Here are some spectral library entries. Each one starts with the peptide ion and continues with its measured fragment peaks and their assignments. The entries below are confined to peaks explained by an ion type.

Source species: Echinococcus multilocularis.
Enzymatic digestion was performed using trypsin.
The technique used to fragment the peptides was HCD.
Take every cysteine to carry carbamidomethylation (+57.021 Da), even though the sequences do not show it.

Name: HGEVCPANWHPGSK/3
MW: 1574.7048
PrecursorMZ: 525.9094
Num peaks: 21
110.072 100 Imm-H
129.103 71 y1-18
130.087 22 y1-17
133.043 46 Imm-C(cam)
147.113 32 y1
159.091 22 Imm-W
195.088 27 b2
291.166 10 y3
292.118 13 b5(2+)
306.118 13 b3-18
324.130 29 b3
370.208 10 y4-18
388.219 80 y4
423.199 52 b4
438.189 15 NWH internal
507.272 11 y5-18
583.229 74 b5
825.397 17 y7
879.412 74 y8-17
896.437 9 y8
993.484 12 y9
Probability: 99%

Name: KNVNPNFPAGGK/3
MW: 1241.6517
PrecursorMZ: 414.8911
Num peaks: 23
87.056 11 Imm-N
101.108 6 a1
120.081 100 Imm-F
129.103 53 y1-18
130.087 26 y1-17
147.113 46 y1
186.124 11 y2-18
204.135 17 y2
215.127 13 y5(2+)
226.119 16 b2-17
243.144 6 b2
261.156 53 y3
283.141 13 PAGG internal
332.193 52 y4
342.216 12 b3
394.209 16 y8(2+)
429.246 76 y5
439.230 41 b4-17
456.257 24 b4
492.254 11 y10-17(2+)
576.316 13 y6
650.329 6 b6-17
667.356 15 b6
Probability: 99%

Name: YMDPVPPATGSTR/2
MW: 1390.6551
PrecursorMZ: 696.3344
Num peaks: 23
136.076 46 Imm-Y
141.102 9 PA-28 internal
169.097 19 PA internal
169.133 19 PV-28 internal
175.119 11 y1
185.093 4 DP-28 internal
197.129 11 PV internal
213.086 9 DP internal
267.116 29 a2
295.110 7 b2
312.156 7 DPV internal
345.184 11 y7(2+)
393.709 68 y8(2+)
410.138 16 b3
507.193 6 b4
592.305 3 y6
689.358 17 y7
768.401 4 y8-18
769.387 7 y8-17
786.410 100 y8
885.480 5 y9
982.531 33 y10
1097.558 8 y11
Probability: 99%